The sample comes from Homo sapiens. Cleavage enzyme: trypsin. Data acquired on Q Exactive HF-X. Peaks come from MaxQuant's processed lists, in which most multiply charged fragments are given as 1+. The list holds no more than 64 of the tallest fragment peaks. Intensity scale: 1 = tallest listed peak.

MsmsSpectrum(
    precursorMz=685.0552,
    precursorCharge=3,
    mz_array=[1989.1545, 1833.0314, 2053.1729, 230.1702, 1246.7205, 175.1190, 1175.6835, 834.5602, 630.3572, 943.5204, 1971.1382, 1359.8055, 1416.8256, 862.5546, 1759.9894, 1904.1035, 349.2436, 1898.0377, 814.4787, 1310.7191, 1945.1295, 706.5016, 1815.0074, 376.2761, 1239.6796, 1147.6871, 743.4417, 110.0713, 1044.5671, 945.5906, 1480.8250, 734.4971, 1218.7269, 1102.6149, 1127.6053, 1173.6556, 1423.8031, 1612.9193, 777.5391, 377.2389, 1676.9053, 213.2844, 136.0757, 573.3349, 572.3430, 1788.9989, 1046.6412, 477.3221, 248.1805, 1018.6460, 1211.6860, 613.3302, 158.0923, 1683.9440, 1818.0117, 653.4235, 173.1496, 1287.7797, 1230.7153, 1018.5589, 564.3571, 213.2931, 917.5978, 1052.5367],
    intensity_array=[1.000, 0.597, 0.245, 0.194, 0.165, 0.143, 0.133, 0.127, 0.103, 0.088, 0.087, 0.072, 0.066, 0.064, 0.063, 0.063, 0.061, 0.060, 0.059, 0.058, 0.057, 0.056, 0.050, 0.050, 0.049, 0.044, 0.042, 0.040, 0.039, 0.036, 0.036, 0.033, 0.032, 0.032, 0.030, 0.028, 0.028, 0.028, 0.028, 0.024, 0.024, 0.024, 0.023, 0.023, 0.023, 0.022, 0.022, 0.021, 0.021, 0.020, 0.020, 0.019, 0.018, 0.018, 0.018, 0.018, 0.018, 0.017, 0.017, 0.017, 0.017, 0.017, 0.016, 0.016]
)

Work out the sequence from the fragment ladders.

The uncharged mass of the precursor at m/z 685.0552 (3+) is 2052.144 Da.

Beginning at water plus a proton (19.018), read the y ions from the C-terminus:
y1 175.1190: +156.1012 = R
y ion 573.3349: +398.2159 = unidentified residues
y ion 630.3572: +57.0223 = G
y ion 743.4417: +113.0845 = L/I
y ion 814.4787: +71.0370 = A
y ion 943.5204: +129.0417 = E
y ion 1044.5671: +101.0467 = T
Gap between the last y ion and the whole peptide (MH+): 1008.58 = unidentified residues

Here is the b series, read from the N-terminus and starting from a proton (1.007):
b1 377.2389: +376.2316 = F with the terminal +229.16
b2 734.4971: +357.2582 = K(+229.16)
b3 862.5546: +128.0575 = Q
b ion 1239.6796: +377.1250 = unidentified residues
b ion 1310.7191: +71.0395 = A
b ion 1423.8031: +113.0840 = L/I
b ion 1480.8250: +57.0219 = G

The complement of y 1044.5671 lies 147.04 from b 862.5546: M(+15.99)

What the steps support is [+229.1629]-FK[+229.1629]QM[+15.9949]TEALG(398.2159 Da)R; they leave the rest open. L is written for L/I.

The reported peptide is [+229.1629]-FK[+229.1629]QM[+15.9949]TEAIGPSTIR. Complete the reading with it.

The gap of 398.2159 is PSTI, calculated 398.217.
Peptide mass: 2052.144 Da (calculated).

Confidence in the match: near certain, 99%
Peak annotations:
- 158.09: y1-NH3+
- 175.12: y1+
- 230.17: cleaved tag
- 349.24: a1+
- 377.24: b1+
- 573.33: y5+
- 613.33: y6-NH3+
- 630.36: y6+
- 706.50: a2+
- 734.50: b2+
- 743.44: y7+
- 814.48: y8+
- 834.56: a3+
- 862.55: b3+
- 943.52: y9+
- 945.59: b4-CH4SO+
- 1044.57: y10+
- 1046.64: b5-CH4SO+
- 1127.61: y11-CH4SO+
- 1175.68: b6-CH4SO+
- 1211.69: a6+
- 1239.68: b6+
- 1246.72: b7-CH4SO+
- 1310.72: b7+
- 1359.81: b8-CH4SO+
- 1416.83: b9-CH4SO+
- 1423.80: b8+
- 1480.83: b9+
- 1612.92: y13-CH4SO+